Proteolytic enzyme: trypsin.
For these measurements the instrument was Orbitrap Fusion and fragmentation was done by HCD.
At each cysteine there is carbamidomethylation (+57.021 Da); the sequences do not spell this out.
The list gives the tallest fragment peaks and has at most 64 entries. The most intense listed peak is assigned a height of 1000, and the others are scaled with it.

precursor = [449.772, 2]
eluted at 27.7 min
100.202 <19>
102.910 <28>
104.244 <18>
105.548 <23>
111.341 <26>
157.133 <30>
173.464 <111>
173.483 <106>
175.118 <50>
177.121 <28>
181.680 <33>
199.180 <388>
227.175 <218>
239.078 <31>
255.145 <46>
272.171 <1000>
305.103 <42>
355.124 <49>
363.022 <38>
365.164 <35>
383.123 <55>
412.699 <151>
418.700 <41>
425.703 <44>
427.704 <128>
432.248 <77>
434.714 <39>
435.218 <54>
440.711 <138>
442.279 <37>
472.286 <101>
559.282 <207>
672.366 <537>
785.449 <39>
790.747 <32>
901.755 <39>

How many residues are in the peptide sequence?
A total of 8 residues.

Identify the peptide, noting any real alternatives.
LIIATDPR
How sure: 99%

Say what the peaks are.
  175.118 y1
  272.171 y2
  559.282 y5
  672.366 y6
  785.449 y7
  227.175 b2
  255.145 y2-NH3
  199.180 a2

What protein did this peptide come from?
Small ribosomal subunit protein uS2C (rps0c, B6K2L2), residues 124 to 131; the same sequence is also encoded elsewhere (other genes: 1).